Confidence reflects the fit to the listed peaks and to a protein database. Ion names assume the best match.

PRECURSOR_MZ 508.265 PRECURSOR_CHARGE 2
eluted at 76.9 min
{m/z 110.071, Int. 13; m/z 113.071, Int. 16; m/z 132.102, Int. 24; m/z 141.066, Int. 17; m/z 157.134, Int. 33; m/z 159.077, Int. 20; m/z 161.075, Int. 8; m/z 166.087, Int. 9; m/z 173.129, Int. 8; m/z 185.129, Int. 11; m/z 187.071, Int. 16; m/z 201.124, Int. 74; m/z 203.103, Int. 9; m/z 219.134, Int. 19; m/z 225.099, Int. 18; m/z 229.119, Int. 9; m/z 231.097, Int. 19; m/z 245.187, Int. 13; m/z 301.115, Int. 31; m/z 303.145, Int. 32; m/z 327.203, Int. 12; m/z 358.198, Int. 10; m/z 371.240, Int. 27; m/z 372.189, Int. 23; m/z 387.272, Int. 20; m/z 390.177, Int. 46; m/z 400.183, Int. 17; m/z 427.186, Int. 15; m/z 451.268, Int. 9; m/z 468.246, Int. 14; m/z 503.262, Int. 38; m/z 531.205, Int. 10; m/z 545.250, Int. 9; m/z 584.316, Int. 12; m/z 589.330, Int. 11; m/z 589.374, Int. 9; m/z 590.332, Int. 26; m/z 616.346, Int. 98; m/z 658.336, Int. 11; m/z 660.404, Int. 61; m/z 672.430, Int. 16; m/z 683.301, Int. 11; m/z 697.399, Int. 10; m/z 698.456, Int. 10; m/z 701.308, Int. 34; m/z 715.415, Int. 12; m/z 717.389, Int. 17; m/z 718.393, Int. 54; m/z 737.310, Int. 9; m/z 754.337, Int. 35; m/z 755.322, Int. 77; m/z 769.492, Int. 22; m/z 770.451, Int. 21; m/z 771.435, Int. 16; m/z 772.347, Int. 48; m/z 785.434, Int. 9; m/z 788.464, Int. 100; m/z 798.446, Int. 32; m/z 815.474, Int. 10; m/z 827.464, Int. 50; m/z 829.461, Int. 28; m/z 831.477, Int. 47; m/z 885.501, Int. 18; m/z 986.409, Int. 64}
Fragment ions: 166.09 [y1 +F]; 303.15 [y2 +H]; 390.18 [y3 +S]; 503.26 [y4 +I]; 616.35 [y5 +I]; 715.42 [y6 +V]; 829.46 [y7 +N]; 187.07 [b2 +GE]; 301.12 [b3 +N]; 400.18 [b4 +V]; 697.40 [y6-H2O]; 159.08 [a2]; 372.19 [a4]; 327.20 [NVI internal]; 451.27 [IISH internal]; 110.07 [immonium H]
Suggested sequence: GENVIISHF (very high)
Modifications: none | Calculated mass: 1014.5134 Da | Intensity explained: 25% | Bonds covered: 7 of 8 | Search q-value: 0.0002 | Protein match: Patatin-like phospholipase domain-containing protein 2 (PNPLA2, Q96AD5) | Protein positions: 124-132 | Neutral mass: 1014.515 Da
Probable second peptide in the scan: DLQARITSL (2+), giving 132.10 [y1]; 219.13 [y2]; 229.12 [b2]; 584.32 [b5]; 660.40 [y6]; 788.46 [y7]; 798.45 [b7]

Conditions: Sample source (organism): Homo sapiens. Conditions of this sample: material: primary tumor tissue (colon); clinical group: colorectal signet ring cell carcinoma; extract: HLA class I peptides (W6/32 immunoprecipitation). Enzyme field: none; sample not digested. The mass spectrometer was Orbitrap Ascend.